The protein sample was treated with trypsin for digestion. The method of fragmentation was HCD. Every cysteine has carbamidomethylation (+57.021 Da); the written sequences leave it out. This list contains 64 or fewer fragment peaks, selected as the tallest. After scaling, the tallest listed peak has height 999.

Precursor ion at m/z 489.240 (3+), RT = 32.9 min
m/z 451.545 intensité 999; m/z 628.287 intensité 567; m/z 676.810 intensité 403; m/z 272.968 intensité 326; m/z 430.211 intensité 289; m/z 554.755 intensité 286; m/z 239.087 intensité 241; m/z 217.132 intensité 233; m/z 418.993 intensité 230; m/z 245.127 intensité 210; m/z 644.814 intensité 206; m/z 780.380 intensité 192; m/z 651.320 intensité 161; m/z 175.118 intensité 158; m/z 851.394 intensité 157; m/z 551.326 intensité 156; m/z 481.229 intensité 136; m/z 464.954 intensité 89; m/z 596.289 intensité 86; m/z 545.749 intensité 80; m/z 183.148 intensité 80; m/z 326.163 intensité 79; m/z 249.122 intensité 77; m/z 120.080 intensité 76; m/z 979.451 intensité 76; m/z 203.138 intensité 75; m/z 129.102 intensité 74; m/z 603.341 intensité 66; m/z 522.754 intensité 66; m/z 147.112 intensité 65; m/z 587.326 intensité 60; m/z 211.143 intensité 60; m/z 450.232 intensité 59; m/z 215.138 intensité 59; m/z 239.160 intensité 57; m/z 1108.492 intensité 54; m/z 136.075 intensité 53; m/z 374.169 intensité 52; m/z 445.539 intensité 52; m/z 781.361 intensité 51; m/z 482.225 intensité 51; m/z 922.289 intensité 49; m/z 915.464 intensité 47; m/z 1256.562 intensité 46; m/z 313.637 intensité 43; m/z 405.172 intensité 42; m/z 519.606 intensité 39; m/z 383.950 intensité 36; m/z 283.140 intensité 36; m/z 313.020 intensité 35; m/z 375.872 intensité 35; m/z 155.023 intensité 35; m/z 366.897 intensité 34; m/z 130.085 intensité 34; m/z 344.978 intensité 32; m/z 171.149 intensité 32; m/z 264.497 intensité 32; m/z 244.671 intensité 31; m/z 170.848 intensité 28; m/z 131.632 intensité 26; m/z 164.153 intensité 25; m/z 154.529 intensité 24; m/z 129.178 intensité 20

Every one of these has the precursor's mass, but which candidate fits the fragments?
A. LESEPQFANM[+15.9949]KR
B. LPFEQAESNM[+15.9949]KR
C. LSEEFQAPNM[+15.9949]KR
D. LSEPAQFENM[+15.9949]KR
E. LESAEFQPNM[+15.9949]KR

It is B, LPFEQAESNM[+15.9949]KR. For the b and y ions, the match counts are 2 for A, 10 for B, 2 for C, 2 for D and 2 for E.

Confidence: 99%
Fragment ions:
120.080: immonium F
175.118: y1
183.148: a2
211.143: b2
326.163: y5(2+)
374.169: internal PFE
405.172: internal FEQ
451.545: y11(3+)
481.229: y8-18(2+)
522.754: y9-64(2+)
545.749: y9-18(2+)
554.755: y9(2+)
587.326: y5-64
596.289: y10-64(2+)
628.287: y10(2+)
644.814: y11-64(2+)
651.320: y5
676.810: y11(2+)
851.394: y7
915.464: y8-64
979.451: y8
1108.492: y9